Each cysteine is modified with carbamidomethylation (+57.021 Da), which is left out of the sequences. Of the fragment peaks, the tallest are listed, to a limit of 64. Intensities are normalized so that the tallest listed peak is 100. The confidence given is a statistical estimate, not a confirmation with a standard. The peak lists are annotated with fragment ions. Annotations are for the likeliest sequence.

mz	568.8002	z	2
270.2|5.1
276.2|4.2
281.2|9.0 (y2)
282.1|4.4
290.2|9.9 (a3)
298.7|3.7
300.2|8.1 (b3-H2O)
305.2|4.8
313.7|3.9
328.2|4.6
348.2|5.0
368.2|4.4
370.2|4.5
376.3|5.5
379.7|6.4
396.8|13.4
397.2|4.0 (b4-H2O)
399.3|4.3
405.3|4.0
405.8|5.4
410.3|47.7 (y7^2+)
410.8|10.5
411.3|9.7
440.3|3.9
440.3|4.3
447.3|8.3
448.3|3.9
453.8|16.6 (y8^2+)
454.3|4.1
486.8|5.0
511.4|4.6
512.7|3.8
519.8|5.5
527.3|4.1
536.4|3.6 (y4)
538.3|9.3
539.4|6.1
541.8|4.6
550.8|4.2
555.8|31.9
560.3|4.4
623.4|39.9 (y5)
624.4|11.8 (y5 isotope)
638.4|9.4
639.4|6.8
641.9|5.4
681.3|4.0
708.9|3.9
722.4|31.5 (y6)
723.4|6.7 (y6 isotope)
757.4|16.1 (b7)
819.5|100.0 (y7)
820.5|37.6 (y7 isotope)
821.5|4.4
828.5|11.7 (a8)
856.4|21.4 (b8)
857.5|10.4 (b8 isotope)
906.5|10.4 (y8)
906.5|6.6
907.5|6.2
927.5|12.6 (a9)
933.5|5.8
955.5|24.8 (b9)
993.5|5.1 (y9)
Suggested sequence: (ac)-TSSPVSRVVY
Certainty: 99%
Chemical formula: C50H81N13O17; Precursor error: -1.3 ppm; Backbone bonds with an ion: 9 of 9; Protein match: Mapk-regulated corepressor-interacting protein 1 (MCRIP1, C9JLW8); Position in protein: 2-11; Stretches of unproven order: none

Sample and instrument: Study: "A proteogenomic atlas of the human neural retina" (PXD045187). Sample: Homo sapiens. For digestion, chymotrypsin was used. Which instrument? timsTOF Pro 2. The fragment scans are low resolution (about ±0.5 m/z).